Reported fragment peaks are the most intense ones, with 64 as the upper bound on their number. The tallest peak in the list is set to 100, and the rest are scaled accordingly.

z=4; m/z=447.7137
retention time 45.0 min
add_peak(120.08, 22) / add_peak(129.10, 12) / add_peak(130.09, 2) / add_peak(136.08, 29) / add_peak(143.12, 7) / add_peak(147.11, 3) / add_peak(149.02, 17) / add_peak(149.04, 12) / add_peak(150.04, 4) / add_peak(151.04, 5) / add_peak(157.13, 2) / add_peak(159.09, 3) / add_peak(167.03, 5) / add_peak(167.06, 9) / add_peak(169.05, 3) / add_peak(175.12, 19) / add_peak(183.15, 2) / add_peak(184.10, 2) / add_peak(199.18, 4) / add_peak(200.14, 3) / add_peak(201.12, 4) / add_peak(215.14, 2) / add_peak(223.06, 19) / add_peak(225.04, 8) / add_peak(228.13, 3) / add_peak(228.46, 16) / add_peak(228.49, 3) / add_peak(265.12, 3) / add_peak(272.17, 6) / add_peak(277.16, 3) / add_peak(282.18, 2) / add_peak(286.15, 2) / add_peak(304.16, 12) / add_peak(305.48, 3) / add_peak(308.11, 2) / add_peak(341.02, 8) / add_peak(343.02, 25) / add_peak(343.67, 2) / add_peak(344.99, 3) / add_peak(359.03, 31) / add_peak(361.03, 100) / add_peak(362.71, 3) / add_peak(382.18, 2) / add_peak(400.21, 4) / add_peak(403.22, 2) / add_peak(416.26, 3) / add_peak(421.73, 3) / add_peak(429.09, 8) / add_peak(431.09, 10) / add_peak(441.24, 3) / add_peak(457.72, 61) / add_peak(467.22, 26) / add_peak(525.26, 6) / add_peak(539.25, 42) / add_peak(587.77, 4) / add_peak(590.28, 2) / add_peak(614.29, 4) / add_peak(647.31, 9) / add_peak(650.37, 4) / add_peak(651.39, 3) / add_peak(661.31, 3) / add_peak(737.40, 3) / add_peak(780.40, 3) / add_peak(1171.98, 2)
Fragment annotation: 175.12 -> y1 +R; 304.16 -> y2 +E; 467.22 -> y3 +Y; 614.29 -> y4 +F; 400.21 -> b6++; 457.72 -> b7++ +D; 305.48 -> b7+++; 539.25 -> b8++ +Y; 587.77 -> b9++ +P; 661.31 -> b10++ +F; 286.15 -> y2-H2O; 201.12 -> a2; 120.08 -> imm(F); 136.08 -> imm(Y)
Best match: DLERERDYPFYER
Certainty: high, 99%
Alternative assignments: n/a
PTMs: none; Molecular formula: C79H114N22O26; Theoretical neutral mass: 1786.8275 Da; Precursor error: -1.0 ppm; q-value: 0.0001; From protein: RNA-binding protein 15 (RBM15, Q96T37); Organism: Homo sapiens; Precursor neutral mass: 1786.826 Da; Stretches of unproven order: D1-R6

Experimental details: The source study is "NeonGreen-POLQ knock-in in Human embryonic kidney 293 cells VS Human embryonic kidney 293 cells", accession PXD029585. The sample was taken from Homo sapiens. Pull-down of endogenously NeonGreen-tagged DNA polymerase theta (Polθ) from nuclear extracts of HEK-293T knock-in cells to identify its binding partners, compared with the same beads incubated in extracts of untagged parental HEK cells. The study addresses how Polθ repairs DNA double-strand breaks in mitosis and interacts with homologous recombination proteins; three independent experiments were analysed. Sample conditions: strain: HEK-293T; material: nuclear extract; extract: mNeonGreen-Trap immunoprecipitation. The digesting enzyme was trypsin. Acquisition details: instrument Orbitrap Exploris 480, fragmentation HCD.